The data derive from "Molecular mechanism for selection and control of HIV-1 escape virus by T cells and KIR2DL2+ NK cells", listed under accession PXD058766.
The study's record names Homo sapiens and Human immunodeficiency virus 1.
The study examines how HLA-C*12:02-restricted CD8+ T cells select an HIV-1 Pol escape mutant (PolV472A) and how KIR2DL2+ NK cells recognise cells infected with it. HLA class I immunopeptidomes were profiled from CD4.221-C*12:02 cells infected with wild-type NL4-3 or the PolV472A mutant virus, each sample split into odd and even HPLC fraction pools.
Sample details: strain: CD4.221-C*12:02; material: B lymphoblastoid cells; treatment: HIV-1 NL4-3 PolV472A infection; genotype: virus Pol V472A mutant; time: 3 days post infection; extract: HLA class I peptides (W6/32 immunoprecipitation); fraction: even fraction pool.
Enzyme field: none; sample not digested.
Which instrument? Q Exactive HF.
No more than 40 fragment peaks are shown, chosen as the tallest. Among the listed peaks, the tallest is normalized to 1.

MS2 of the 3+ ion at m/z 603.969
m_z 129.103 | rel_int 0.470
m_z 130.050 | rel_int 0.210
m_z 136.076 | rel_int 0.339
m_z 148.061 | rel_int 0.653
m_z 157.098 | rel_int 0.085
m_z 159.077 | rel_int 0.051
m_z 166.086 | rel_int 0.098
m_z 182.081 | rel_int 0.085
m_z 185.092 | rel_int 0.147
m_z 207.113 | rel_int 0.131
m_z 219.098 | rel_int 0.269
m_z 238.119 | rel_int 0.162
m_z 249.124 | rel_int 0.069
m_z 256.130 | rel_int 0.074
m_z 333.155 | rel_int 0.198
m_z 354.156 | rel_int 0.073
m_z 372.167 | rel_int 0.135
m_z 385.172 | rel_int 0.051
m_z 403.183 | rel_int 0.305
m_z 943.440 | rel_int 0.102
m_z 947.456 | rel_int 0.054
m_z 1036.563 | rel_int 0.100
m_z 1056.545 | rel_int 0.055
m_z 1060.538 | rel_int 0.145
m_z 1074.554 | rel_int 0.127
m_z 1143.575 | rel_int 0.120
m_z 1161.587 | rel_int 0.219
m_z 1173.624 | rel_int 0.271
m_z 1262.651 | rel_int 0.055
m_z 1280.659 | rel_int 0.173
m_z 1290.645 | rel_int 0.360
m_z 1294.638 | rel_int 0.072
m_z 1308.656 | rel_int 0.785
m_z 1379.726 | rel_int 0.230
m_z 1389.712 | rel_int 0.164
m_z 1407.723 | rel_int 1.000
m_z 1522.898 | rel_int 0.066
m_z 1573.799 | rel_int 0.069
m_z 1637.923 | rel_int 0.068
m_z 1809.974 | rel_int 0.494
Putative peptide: SFHKFHYLTFVPSAE, 99%
Chemical formula: C88H120N20O22 | Theoretical neutral mass: 1808.8886 Da | Bond coverage: 8 of 14 | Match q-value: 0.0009 | Protein: HLA class II histocompatibility antigen, DP alpha 1 chain (HLA-DPA1, P20036) | Observed mass: 1808.885 Da | Stretches of unproven order: S1-H3, K4-Y7, P12-S13
Fragment annotation: 148.061 y1, 219.098 y2, 403.183 y4, 372.167 b3, 947.456 b7, 1060.538 b8, 1161.587 b9, 1308.656 b10, 1407.723 b11, 130.050 y1-H2O, 385.172 y4-H2O, 354.156 b3-H2O, 1143.575 b9-H2O, 1290.645 b10-H2O, 1389.712 b11-H2O, 1573.799 b13-H2O, 207.113 a2, 1280.659 a10, 1379.726 a11, 157.098 internal-PS-CO, 159.077 internal-SA, 185.092 internal-PS, 238.119 internal-PSA-H2O, 249.124 internal-TF, 256.130 internal-PSA, 136.076 Imm-Y